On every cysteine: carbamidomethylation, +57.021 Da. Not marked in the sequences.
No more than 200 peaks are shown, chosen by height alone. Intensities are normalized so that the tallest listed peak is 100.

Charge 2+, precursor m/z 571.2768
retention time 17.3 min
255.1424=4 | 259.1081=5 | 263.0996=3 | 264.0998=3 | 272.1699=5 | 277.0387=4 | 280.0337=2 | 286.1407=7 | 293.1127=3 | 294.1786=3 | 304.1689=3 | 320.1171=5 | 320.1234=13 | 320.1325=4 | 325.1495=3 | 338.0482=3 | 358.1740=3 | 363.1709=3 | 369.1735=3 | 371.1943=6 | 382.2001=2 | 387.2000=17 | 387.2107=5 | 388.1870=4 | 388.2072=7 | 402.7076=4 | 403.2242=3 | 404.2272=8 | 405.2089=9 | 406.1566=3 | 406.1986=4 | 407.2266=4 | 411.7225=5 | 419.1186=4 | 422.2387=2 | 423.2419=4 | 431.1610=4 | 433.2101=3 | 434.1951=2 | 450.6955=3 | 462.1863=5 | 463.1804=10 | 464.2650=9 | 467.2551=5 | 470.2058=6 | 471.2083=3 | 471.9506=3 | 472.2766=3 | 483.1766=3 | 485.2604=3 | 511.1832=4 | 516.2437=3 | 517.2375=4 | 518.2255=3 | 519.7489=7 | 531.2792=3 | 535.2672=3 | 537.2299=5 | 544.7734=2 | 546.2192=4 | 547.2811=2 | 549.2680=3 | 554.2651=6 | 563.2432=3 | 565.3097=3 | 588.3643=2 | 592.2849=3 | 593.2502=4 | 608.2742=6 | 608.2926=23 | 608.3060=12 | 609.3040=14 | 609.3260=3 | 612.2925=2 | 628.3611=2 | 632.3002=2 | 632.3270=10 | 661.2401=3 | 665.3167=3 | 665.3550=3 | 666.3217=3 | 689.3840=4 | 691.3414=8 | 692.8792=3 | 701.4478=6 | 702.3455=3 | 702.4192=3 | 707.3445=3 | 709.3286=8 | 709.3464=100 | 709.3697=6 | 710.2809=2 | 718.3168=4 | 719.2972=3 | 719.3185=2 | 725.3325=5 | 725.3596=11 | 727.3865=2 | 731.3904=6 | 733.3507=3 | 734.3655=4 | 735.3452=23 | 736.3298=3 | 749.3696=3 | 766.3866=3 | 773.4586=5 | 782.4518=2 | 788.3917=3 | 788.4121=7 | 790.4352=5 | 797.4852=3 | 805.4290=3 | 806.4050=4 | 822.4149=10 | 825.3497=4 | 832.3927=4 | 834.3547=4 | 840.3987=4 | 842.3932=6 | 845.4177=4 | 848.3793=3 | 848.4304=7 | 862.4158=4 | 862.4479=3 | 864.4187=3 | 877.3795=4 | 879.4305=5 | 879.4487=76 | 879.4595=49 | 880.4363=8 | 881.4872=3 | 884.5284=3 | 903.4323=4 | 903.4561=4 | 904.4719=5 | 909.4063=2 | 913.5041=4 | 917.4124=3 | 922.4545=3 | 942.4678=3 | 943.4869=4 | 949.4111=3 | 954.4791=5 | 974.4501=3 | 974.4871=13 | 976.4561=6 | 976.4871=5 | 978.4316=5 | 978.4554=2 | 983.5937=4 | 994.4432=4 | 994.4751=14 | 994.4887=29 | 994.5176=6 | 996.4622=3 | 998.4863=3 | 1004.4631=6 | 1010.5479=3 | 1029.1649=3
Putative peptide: FDGLTGEQFK
Probability correct: 99%
Mods: none
Elemental formula: C52H76N12O17
Error: -5.3 ppm
Backbone bonds with an ion: 7 of 9
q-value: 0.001
Source protein: DNA-directed RNA polymerase subunit beta (rpoB, Q9AAU2)
Species: Caulobacter vibrioides
Measured neutral mass: 1140.539 Da
Peak labels: 263.0996: b2; 286.1407: int. DGL; 294.1786: y2; 320.1234: b3; 404.2272: y3-H2O; 405.2089: y3-NH3; 411.7225: y7²⁺; 422.2387: y3; 433.2101: b4; 516.2437: b5-H2O; 608.3060: y5; 691.3414: y6-H2O; 709.3464: y6; 848.3793: b8; 879.4595: y8; 976.4871: y9-H2O; 978.4316: b9-NH3; 994.4887: y9

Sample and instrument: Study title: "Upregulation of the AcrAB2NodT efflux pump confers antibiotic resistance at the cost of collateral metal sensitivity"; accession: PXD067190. The sample was obtained from Caulobacter vibrioides. Sample conditions: material: whole cells (total protein fraction). The sample was digested using trypsin. Spectra were acquired on timsTOF Pro.